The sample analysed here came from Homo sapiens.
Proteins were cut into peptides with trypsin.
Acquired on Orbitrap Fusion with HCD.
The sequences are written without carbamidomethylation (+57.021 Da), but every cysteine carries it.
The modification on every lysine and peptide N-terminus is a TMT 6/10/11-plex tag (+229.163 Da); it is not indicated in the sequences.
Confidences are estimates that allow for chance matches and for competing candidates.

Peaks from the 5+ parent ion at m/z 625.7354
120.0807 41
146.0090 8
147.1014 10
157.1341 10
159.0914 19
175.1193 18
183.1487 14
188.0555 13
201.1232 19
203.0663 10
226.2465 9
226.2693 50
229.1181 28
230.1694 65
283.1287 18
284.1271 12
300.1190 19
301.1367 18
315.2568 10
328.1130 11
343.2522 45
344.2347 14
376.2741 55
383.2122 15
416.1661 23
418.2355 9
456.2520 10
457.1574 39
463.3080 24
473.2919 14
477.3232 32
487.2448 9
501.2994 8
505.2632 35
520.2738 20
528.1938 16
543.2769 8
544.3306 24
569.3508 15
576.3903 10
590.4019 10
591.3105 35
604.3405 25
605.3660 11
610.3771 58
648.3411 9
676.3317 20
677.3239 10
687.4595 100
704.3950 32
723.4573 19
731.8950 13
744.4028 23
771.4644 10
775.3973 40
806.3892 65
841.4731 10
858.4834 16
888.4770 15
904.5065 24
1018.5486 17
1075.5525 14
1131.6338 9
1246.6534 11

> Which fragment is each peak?
  230.1694 tag ion
  806.3892 b6
  775.3973 y14^2
  505.2632 b3
  591.3105 y5
  704.3950 y6
  604.3405 b4
  544.3306 ADK internal
  904.5065 y8
  520.2738 y4
  175.1193 y1
  1018.5486 y9
  383.2122 y3
  731.8950 b10^2
  1246.6534 y11
  418.2355 b2
  487.2448 b3-H2O
  1131.6338 y10

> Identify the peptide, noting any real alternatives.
{"GMSVSDLADKLSTDDLNSLIAHAHR": "99%"}

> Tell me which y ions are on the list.
y1, y3, y4, y5, y6, y8, y9, y10, y11 and y14.

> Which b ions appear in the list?
b2, b3, b4, b6 and b10.

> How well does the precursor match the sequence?
Using the theoretical m/z of 625.7350, one obtains an error of +0.6 ppm.

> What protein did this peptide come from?
MICOS complex subunit MIC60 (IMMT, Q16891), residues 386 to 410.